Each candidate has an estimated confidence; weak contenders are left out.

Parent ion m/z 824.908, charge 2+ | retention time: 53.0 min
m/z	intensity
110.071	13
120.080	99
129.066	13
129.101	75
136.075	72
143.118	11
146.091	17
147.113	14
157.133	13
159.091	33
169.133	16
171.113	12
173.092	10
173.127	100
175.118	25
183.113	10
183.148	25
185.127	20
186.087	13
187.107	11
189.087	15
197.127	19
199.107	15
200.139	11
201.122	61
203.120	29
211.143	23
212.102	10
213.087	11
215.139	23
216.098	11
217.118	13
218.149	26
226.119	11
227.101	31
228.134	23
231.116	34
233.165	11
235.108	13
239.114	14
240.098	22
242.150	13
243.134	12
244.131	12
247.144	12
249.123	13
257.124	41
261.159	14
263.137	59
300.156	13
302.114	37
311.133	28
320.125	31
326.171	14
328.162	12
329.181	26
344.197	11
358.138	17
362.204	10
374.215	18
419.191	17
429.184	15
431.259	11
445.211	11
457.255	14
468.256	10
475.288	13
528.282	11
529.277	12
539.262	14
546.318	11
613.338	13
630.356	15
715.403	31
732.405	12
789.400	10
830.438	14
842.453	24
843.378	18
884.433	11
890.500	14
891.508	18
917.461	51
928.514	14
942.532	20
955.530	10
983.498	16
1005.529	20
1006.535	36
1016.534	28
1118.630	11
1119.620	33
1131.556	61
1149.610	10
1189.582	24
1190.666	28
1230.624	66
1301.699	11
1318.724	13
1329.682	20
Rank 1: TSMVVDVSDLLDQAR
Reliability: high
Competing matches: none
Mods: none
Chemical formula: C68H117N19O26S
Calculated mass: 1647.8138 Da
Bond coverage: 10 of 14
Observed mass: 1647.801 Da
Termini: one end was not made by the enzyme
Labelled peaks:
| m/z | ion |
|---|---|
| 175.118 | y1+ |
| 189.087 | b2+ |
| 302.114 | b3-H2O+ |
| 320.125 | b3+ |
| 374.215 | y3+ |
| 419.191 | b4+ |
| 715.403 | y6+ |
| 830.438 | y7+ |
| 917.461 | y8+ |
| 1016.534 | y9+ |
| 1131.556 | y10+ |
| 1230.624 | y11+ |
| 1329.682 | y12+ |

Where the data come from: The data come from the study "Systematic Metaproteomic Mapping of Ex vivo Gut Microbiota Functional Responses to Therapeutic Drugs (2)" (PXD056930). The sample: organism: human gut metagenome; material: feces (ex vivo cultured gut microbiota). Proteolysis: trypsin. The peptide ions were fragmented by HCD; the mass spectrometer was Orbitrap Exploris 480.